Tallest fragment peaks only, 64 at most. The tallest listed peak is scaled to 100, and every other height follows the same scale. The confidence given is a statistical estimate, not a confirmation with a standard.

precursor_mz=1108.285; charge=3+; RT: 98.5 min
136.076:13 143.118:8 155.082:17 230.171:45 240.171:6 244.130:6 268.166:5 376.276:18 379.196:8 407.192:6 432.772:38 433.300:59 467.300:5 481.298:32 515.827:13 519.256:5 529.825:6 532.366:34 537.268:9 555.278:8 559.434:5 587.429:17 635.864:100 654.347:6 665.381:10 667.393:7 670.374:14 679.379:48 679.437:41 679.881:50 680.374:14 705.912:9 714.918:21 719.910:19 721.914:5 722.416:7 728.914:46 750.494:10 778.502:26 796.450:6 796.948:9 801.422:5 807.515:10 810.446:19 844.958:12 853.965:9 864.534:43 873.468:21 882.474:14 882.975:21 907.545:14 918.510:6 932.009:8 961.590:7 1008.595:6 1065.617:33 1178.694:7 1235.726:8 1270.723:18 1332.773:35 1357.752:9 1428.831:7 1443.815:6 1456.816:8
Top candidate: [TMT6plex]-K[TMT6plex]YGGPPPDSVYSGVQPGIGTEVFVGK[TMT6plex]
Probability: 99%
Runners-up: -
Modifications: a TMT 6/10/11-plex tag on the N-terminus, a TMT 6/10/11-plex tag on K1 and a TMT 6/10/11-plex tag on K26
Chemical formula: C145[13C]12H243N32[15N]3O43
Calculated mass: 3321.8218 Da
Intensity explained: 87%
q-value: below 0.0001
Explained peaks: 635.86 = b8++, 433.30 = y2, 679.88 = b9++ isotope, 679.38 = b9++, 728.91 = b10++, 230.17 = whole tag, 864.53 = b4, 679.44 = y4, 432.77 = b4++, 1332.77 = y11, 532.37 = y3, 1065.62 = y8, 481.30 = b5++, 778.50 = y5, 882.98 = b13++ isotope, 873.47 = b13-H2O++, 719.91 = b10-H2O++, 810.45 = b11++, 1270.72 = b8, 376.28 = y1, 587.43 = b1, 155.08 = internal GP, 670.37 = b9-H2O++, 907.55 = y6, 882.47 = b13++, 136.08 = imm. Y, 844.96 = b12-H2O++, 750.49 = b2, 807.52 = b3, 1357.75 = b9, 853.97 = b12++, 1235.73 = y10, 555.28 = internal PGIGTE, 1456.82 = b10, 932.01 = b14++, 722.42 = y12-H2O++ isotope, 1178.69 = y9, 1428.83 = a10, 961.59 = b5, 529.83 = b6++, 1443.82 = y12-NH3, 1008.60 = y7, 407.19 = internal PPPD, 244.13 = internal SGV, 559.43 = a1, 721.91 = y12-H2O++, 268.17 = internal PGI

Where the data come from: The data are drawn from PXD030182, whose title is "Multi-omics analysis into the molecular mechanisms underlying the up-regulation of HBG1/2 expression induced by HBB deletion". Sample origin: Homo sapiens. Sample details: strain: HUDEP2; material: cells; mixed conditions: wild type and HBB knockout. Proteolytic enzyme: trypsin. Acquired on LTQ Orbitrap with HCD.